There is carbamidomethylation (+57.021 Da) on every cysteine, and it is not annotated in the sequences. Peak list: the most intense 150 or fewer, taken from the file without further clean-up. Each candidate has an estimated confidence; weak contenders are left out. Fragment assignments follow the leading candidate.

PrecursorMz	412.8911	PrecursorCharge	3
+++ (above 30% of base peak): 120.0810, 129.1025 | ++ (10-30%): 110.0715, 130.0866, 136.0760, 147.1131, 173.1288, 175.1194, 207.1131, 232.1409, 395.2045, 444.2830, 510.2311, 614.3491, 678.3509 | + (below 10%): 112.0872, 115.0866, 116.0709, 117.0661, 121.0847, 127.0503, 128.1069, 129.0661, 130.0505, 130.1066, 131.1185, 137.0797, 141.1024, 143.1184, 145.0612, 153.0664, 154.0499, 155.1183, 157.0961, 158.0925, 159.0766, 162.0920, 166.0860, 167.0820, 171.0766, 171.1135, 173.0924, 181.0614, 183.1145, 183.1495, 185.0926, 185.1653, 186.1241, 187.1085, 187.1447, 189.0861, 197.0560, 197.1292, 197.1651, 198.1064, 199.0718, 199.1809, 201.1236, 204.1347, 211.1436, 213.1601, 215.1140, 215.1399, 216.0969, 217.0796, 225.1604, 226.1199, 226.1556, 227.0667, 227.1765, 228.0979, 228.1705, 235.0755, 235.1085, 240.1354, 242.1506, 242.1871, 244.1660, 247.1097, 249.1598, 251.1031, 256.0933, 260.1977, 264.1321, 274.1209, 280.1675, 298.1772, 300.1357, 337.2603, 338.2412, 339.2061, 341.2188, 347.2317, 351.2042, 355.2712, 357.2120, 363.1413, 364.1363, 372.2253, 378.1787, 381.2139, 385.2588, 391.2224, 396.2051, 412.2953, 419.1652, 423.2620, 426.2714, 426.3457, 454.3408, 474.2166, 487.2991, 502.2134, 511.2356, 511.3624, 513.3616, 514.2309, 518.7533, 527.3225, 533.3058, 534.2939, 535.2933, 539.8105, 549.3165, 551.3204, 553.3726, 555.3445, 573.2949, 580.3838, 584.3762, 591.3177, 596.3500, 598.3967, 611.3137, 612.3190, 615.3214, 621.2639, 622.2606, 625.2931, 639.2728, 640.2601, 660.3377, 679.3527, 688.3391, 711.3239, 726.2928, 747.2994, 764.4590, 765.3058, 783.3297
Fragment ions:
175.1194: y1+
232.1409: y2+
395.2045: y3+
198.1064: y3++
510.2311: y4+
639.2728: y5+
783.3297: y7+
242.1871: b2+
355.2712: b3+
454.3408: b4+
511.3624: b5+
598.3967: b6+
158.0925: y1-NH3+
215.1140: y2-NH3+
378.1787: y3-NH3+
247.1097: y4-NH3++
621.2639: y5-H2O+
225.1604: b2-NH3+
337.2603: b3-H2O+
338.2412: b3-NH3+
580.3838: b6-H2O+
426.3457: a4+
357.2120: int. LVGS
112.0872: immonium R-NH3
136.0760: immonium Y
137.0797: immonium Y M+1
396.2051: y3+ M+1
511.2356: y4+ M+1
Possible peptides:
#1 KLLVGSEDYGR, 0.99
Chemical formula: C54H89N15O18
Calculated monoisotopic mass: 1235.6510 Da
Intensity explained: 26%
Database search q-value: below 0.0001
Taxon: Homo sapiens
Observed mass: 1235.651 Da
Stretches of unproven order: K1-L2

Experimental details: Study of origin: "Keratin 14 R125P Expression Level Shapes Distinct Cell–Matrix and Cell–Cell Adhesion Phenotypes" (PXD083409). Sample organism: Homo sapiens. Sample details: material: integrin adhesion complexes from keratinocytes; time: 72 h culture; extract: DTBP-crosslinked integrin adhesion complex isolation, in-gel trypsin digestion. Digested with trypsin. MS used: Q Exactive HF.